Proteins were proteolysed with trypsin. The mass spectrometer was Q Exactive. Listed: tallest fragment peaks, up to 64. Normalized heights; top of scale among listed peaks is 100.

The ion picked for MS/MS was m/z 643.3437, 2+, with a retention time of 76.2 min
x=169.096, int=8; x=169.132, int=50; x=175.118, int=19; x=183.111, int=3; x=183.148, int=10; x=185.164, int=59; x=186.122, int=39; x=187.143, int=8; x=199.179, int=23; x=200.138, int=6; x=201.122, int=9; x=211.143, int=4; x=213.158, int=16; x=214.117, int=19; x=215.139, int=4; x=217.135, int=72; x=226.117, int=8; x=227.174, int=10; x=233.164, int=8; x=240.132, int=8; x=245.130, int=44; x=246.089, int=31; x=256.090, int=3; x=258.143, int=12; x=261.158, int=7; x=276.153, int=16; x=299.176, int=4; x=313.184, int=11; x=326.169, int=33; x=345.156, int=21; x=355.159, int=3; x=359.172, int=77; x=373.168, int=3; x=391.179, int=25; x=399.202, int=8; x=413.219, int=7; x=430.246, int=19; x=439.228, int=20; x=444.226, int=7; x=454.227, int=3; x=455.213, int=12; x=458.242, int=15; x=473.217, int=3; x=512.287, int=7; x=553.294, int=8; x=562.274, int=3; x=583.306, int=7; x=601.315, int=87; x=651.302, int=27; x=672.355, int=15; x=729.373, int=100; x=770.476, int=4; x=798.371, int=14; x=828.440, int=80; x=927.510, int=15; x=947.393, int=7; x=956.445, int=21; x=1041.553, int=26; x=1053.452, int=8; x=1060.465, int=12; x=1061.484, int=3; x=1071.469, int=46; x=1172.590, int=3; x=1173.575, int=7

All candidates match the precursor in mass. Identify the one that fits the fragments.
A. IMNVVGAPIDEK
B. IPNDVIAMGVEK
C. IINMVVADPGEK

The answer is A.

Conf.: 0.99
Peak labels: {"276.153": "y2 +EK", "391.179": "y3 +D", "601.315": "y5 +PI", "672.355": "y6 +A", "729.373": "y7 +G", "828.440": "y8 +V", "927.510": "y9 +V", "1041.553": "y10 +N", "1172.590": "y11 +M", "245.130": "b2 +IM", "359.172": "b3 +N", "458.242": "b4 +V", "258.143": "y2-H2O", "373.168": "y3-H2O", "583.306": "y5-H2O", "217.135": "a2", "430.246": "a4", "169.096": "int(AP)", "183.148": "int(PI-CO)", "186.122": "int(NV-CO)", "211.143": "int(PI)", "214.117": "int(NV)", "226.117": "int(GAP)", "246.089": "int(MN)", "313.184": "int(NVV)", "326.169": "int(PID)", "345.156": "int(MNV)", "444.226": "int(MNVV)", "455.213": "int(PIDE)"}